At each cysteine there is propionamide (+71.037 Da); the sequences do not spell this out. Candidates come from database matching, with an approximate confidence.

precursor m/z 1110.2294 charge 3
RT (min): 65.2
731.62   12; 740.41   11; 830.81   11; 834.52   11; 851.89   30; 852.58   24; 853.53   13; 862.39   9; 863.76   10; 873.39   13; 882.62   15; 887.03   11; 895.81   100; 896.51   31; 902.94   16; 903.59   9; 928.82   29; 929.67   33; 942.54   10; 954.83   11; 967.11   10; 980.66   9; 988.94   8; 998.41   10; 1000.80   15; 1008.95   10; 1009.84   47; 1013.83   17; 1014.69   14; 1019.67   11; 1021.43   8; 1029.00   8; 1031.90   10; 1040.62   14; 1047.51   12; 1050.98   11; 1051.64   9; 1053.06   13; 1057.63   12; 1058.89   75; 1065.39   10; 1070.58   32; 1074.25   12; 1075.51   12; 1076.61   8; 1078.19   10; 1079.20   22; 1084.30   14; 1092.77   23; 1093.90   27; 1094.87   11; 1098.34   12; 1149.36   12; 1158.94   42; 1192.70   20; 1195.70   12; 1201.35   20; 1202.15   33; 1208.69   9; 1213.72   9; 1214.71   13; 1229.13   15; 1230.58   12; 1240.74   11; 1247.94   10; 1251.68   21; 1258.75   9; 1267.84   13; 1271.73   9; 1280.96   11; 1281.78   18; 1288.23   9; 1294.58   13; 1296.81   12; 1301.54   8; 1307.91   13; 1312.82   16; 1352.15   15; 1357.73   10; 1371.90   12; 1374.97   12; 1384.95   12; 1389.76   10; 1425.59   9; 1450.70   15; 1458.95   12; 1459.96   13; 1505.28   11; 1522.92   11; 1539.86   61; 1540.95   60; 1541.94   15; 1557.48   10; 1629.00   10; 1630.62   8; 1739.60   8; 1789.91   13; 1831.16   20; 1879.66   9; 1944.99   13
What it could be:
1. AEVLN[Deamidated]GGQGSVSIVGAVSPAGGDFTEPVTQNTLR (70%)
Precursor neutral mass: 3327.666 Da
Marked peaks:
y17^2+: 895.81
y21^2+: 1058.89
b17: 1539.86
b17 13C: 1540.95
y10 or y23^2+: 1158.94
b10-H2O: 896.51
y8: 928.82
b26^2+: 1201.35
b11: 1013.83
b14: 1312.82
y13-H2O: 1459.96
y9: 1057.63
y30^2+: 1458.95
y19^2+: 980.66
b13: 1213.72

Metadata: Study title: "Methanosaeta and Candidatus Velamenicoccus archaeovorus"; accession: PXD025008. Experimental condition: run type: fraction series; organism: Methanosaeta and Candidatus Velamenicoccus archaeovorus (enrichment culture); material: cells; medium: methanogenic medium with limonene as carbon source; extract: 10 000 S pellet (10kS cells); fraction: gel slice 04. The proteins underwent trypsin digestion. Recorded with CID fragmentation (instrument: LTQ Orbitrap Velos). Low-resolution MS/MS; allow 0.5 m/z on fragment masses.